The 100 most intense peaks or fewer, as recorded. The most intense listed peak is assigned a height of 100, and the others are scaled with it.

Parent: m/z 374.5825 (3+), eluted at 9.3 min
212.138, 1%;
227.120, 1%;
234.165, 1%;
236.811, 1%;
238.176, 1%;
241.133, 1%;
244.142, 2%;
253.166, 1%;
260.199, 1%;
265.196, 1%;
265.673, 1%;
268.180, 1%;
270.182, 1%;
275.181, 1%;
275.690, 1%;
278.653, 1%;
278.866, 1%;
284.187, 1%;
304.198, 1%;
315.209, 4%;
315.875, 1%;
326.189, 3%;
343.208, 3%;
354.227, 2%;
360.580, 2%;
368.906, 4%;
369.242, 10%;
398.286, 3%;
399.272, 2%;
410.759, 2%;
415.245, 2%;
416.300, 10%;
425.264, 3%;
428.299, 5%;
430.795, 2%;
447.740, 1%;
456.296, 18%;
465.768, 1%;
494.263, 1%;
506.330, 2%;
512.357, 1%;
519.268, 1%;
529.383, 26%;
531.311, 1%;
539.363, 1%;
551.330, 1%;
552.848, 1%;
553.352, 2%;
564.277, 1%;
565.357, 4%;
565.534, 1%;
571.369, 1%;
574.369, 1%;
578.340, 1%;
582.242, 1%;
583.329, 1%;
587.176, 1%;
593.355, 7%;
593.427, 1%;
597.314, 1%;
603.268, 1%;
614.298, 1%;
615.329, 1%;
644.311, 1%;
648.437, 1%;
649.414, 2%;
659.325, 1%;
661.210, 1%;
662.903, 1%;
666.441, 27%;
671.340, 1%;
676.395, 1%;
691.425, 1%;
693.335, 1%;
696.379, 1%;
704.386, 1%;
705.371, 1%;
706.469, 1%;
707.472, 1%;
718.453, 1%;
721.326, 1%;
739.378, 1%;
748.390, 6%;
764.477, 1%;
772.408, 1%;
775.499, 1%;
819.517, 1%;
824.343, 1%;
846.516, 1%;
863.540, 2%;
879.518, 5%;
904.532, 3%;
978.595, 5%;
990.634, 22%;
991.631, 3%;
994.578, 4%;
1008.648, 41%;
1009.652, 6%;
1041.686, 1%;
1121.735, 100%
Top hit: SRVLHIRKL
Confidence in the match: 35%
Runners-up: SRVLHLRKI (prob. 30%); SRVIHIRKL (prob. 30%)
Mass alone cannot separate the I and L versions.
Neutral mass: 1120.726 Da
Matched peaks (first sequence): precursor+ at 1121.735, y5+ at 666.441, y4+ at 529.383, b8+ at 990.634, b4+ at 456.296, y3+ at 416.300, b5+ at 593.355, a4+ at 428.299, precursor-NH3+++ at 368.906, a5+ at 565.357, a3+ at 315.209, b8+ isotope at 991.631, y3-H2O+ at 398.286, b3+ at 343.208, b3-NH3+ at 326.189, y5-NH3+ at 649.414, y3-NH3+ at 399.272, b2+ at 244.142, y4-NH3+ at 512.357, y4++ at 265.196, y2+ at 260.199

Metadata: The sample originates from Homo sapiens. Sample conditions: material: pancreatic islets; clinical group: non-diabetic donor; treatment: none (untreated); extract: HLA class I-bound peptides (W6/32 immunoprecipitation). Keep in mind that nobody digested this sample with a protease before measuring it. Recorded on timsTOF SCP.